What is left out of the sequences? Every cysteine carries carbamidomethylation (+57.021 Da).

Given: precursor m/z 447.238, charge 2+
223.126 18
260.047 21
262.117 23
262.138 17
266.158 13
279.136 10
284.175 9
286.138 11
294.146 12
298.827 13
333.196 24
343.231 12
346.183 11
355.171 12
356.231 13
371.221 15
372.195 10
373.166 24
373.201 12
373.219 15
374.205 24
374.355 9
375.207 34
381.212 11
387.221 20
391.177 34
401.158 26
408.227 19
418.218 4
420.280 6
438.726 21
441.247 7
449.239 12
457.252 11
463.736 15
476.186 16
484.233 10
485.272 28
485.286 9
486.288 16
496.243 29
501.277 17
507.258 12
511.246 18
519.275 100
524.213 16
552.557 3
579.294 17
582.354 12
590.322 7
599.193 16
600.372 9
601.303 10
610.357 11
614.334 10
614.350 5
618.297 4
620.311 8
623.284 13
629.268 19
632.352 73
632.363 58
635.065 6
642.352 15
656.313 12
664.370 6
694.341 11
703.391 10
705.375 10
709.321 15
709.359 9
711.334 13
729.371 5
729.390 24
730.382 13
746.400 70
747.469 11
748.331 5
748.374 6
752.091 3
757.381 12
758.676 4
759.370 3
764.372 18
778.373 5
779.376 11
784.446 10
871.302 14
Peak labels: 262.138 -> y2 +DK; 391.177 -> y3 +E; 519.275 -> y4 +K; 632.363 -> y5 +I; 746.400 -> y6 +N; 262.117 -> b2 +FN; 375.207 -> b3 +I; 632.352 -> b5 +KE; 373.166 -> y3-H2O; 614.350 -> y5-H2O; 485.286 -> b4-H2O; 614.334 -> b5-H2O; 729.371 -> b6-H2O; 438.726 -> prec-NH3²⁺; 485.272 -> int(NIKE)
Best hit: FNIKEDK (confidence 98%)
Molecular formula: C40H64N10O13

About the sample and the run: Organism of origin: Flavobacterium johnsoniae. The sample: medium: CYE medium. Digestion was done with trypsin. The instrument in this experiment was timsTOF Pro.